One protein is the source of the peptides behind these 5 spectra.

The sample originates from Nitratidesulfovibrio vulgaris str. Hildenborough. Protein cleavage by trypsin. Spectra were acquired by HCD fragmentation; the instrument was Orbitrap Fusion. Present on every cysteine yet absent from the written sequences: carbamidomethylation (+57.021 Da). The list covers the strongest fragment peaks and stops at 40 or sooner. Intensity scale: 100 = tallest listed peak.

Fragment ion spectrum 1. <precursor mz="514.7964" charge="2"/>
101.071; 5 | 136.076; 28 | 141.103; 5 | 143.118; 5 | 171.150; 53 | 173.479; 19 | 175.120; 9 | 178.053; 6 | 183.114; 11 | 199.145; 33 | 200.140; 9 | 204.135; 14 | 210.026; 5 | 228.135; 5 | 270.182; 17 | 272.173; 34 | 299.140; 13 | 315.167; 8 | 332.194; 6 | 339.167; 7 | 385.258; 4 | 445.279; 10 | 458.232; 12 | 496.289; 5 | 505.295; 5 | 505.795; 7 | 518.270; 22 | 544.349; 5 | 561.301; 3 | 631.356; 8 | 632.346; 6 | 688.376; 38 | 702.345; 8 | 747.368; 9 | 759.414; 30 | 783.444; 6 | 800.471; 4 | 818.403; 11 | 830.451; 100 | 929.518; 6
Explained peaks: 175.12 -> y1 | 518.27 -> y4 | 631.36 -> y5 | 688.38 -> y6 | 759.41 -> y7 | 830.45 -> y8 | 929.52 -> y9 | 199.15 -> b2 | 270.18 -> b3 | 171.15 -> a2 | 505.80 -> precursor-H2O(2+) | 101.07 -> Q immonium
Candidate sequences:
#1 VVAAGITNQR [0.99]

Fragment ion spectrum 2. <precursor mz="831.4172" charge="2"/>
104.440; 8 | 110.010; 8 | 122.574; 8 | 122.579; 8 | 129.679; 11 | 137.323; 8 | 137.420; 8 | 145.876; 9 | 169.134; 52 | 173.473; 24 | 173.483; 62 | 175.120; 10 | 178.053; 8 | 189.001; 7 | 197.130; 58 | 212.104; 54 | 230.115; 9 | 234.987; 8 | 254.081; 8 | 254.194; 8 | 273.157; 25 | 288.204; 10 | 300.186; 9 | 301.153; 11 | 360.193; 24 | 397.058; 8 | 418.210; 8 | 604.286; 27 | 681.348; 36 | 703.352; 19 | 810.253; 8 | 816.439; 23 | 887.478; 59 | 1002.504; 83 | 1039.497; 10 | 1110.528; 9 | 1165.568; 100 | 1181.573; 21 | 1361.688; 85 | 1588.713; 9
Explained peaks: 175.12 -> y1 | 418.21 -> y3 | 604.29 -> y4 | 703.35 -> y5 | 816.44 -> y6 | 887.48 -> y7 | 1002.50 -> y8 | 1165.57 -> y9 | 1361.69 -> y11 | 681.35 -> y11(2+) | 230.12 -> b3 | 301.15 -> b4 | 212.10 -> b3-H2O | 273.16 -> a4 | 169.13 -> int. PV-CO | 197.13 -> int. PV | 360.19 -> int. PVY
Candidate sequences:
#1 ATGAPVYN[Deamidated]AIVWQDR [0.99]

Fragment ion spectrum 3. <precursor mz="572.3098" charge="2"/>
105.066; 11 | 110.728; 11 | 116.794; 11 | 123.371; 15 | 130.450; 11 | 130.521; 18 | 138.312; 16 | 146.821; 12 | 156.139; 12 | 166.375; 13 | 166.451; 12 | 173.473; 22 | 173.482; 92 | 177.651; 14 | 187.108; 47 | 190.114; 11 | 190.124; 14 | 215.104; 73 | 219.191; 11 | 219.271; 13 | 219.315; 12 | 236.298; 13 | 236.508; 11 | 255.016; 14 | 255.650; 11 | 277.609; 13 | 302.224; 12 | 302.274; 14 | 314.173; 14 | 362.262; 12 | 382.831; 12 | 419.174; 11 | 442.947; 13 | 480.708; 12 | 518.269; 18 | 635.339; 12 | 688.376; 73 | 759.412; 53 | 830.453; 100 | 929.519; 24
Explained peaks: 518.27 -> y4 | 688.38 -> y6 | 759.41 -> y7 | 830.45 -> y8 | 929.52 -> y9 | 215.10 -> b2 | 314.17 -> b3 | 187.11 -> a2
Candidate sequences:
#1 DVVAAGITNQR [0.99]

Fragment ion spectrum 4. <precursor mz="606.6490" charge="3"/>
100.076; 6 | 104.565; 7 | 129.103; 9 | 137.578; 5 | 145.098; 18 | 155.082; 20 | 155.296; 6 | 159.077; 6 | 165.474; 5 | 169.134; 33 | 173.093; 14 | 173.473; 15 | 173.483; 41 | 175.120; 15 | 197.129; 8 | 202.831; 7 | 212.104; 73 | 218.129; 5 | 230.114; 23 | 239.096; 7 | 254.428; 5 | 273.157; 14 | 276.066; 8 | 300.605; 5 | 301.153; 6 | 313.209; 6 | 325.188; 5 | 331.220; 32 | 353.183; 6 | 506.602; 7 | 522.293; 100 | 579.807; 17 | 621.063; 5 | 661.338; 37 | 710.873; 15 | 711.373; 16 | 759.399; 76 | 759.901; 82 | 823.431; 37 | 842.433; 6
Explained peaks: 175.12 -> y1 | 331.22 -> y2 | 522.29 -> y8(2+) | 579.81 -> y9(2+) | 661.34 -> y10(2+) | 710.87 -> y11(2+) | 759.40 -> y12(2+) | 823.43 -> y14(2+) | 173.09 -> b2 | 230.11 -> b3 | 301.15 -> b4 | 313.21 -> y2-H2O | 842.43 -> y6-NH3 | 155.08 -> b2-H2O | 212.10 -> b3-H2O | 145.10 -> a2 | 273.16 -> a4 | 159.08 -> int. TG | 169.13 -> int. PV-CO | 197.13 -> int. PV | 325.19 -> int. GAPV | 711.37 -> y11(2+) M+1 | 759.90 -> y12(2+) M+1
Candidate sequences:
#1 ATGAPVYN[Deamidated]AIVWQDRR [0.98]

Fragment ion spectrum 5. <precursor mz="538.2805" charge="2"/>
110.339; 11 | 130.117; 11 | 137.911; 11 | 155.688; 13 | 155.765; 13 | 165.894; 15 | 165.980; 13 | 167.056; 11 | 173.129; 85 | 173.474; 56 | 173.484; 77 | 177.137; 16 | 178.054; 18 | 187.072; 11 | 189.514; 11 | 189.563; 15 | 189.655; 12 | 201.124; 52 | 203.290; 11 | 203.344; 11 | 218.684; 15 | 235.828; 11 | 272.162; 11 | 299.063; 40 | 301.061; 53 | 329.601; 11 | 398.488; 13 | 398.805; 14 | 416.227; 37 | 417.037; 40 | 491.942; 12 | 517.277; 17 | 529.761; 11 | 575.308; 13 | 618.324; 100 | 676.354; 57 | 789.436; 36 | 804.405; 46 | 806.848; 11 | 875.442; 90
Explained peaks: 416.23 -> y4 | 517.28 -> y5 | 618.32 -> y6 | 804.41 -> y7 | 875.44 -> y8 | 201.12 -> b2 | 272.16 -> b3 | 173.13 -> a2
Candidate sequences:
#1 TVAWTTPSGR [0.99]

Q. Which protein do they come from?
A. Glycerol kinase (glpK, Q726H4).

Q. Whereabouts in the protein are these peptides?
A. DVVAAGITNQR (72-82), VVAAGITNQR (73-82), ATGAPVYNAIVWQDR (91-105), ATGAPVYNAIVWQDRR (91-106), TVAWTTPSGR (287-296).

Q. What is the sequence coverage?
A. 37 of 497 residues; coverage 7%.